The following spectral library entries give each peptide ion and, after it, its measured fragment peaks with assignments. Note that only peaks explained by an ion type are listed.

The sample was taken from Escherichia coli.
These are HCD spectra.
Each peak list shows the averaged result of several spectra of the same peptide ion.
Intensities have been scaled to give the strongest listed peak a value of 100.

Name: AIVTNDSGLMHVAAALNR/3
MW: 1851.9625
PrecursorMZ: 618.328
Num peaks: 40
157.13 100 a(2)
173.13 11 int(VT-28)
175.12 15 y(1)
183.11 4 int(VT-18)
185.13 59 b(2)
201.12 15 int(VT)
209.14 3 int(HV-28)
216.10 5 int(TN)
230.08 4 int(ND)
237.13 4 int(HV)
258.15 3 int(SGL)
269.11 6 int(MH)
272.14 4 y(2)-17
284.20 7 b(3)
289.16 4 y(2)
331.12 6 int(TND)
402.25 6 y(3)
426.25 12 y(8)^2+
473.29 12 y(4)
491.77 5 y(9)^2+
544.32 17 y(5)
576.82 7 y(11)^2+
615.36 57 y(6)
620.34 16 y(12)^2+
669.34 3 y(13)-17^2+
677.85 10 y(13)^2+
714.43 40 y(7)
734.87 14 y(14)^2+
776.39 4 y(15)-18^2+
776.89 7 y(15)-17^2+
785.40 23 y(15)^2+
826.41 4 y(16)-17^2+
826.92 3 y(16)-17^2+ isotope
834.93 11 y(16)^2+
851.48 47 y(8)
982.53 30 y(9)
1095.61 5 y(10)
1152.63 10 y(11)
1239.66 7 y(12)
1354.68 3 y(13)
P(correct): 99%

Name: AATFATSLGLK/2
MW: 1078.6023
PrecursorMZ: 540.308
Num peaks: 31
84.08 18 immonium K-17
86.10 100 immonium L/I
115.09 34 a(2)
120.08 62 immonium F
129.10 33 y(1)-18
130.09 11 y(1)-17
143.08 37 b(2)
147.11 23 y(1)
155.08 4 int(AT-18)
173.09 8 int(AT)
191.12 5 int(FA-28)
201.12 5 int(SL)
219.11 6 int(FA)
221.13 58 int(TF-28)
226.12 24 b(3)-18
231.11 11 int(TF-18)
244.13 25 b(3)
249.12 17 int(TF)
260.20 9 y(2)
317.22 20 y(3)
373.19 6 b(4)-18
409.74 5 y(8)-18^2+
430.30 10 y(4)
460.27 6 y(9)-18^2+
495.79 11 y(10)-18^2+
517.34 15 y(5)
618.39 41 y(6)
671.41 8 y(7)-18
689.42 88 y(7)
836.49 38 y(8)
937.54 16 y(9)
P(correct): 99%